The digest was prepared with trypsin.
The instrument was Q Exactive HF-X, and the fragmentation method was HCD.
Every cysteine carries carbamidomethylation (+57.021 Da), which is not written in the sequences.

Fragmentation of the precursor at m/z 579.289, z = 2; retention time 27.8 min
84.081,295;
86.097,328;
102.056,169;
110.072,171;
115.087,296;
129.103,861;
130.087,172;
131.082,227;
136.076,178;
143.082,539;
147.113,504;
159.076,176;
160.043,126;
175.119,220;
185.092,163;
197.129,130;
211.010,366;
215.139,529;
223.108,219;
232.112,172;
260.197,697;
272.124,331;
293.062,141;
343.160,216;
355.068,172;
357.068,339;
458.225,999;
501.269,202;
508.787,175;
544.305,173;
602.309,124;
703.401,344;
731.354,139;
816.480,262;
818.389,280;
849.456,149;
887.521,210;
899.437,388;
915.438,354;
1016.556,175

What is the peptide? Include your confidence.
* EIPSETPQEK - 0.99

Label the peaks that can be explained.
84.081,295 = imm K-17;
86.097,328 = imm L/I;
102.056,169 = a1;
110.072,171 = ?;
115.087,296 = ?;
129.103,861 = y1-18;
130.087,172 = y1-17;
131.082,227 = ?;
136.076,178 = ?;
143.082,539 = ?;
147.113,504 = y1;
159.076,176 = ?;
160.043,126 = ?;
175.119,220 = ?;
185.092,163 = ?;
197.129,130 = ?;
211.010,366 = ?;
215.139,529 = a2;
223.108,219 = ?;
232.112,172 = ?;
260.197,697 = ?;
272.124,331 = ?;
293.062,141 = ?;
343.160,216 = ?;
355.068,172 = ?;
357.068,339 = ?;
458.225,999 = y8^2;
501.269,202 = y4;
508.787,175 = ?;
544.305,173 = ?;
602.309,124 = y5;
703.401,344 = ?;
731.354,139 = y6;
816.480,262 = ?;
818.389,280 = y7;
849.456,149 = ?;
887.521,210 = ?;
899.437,388 = ?;
915.438,354 = y8;
1016.556,175 = ?
Probable second peptide in the scan: AAEALAKEDLK (2+, m/z 579.82): b2 143.08, y2 260.20, b3 272.12, b4 343.16, y6 703.40, y7 816.48, y8 887.52, y9 1016.56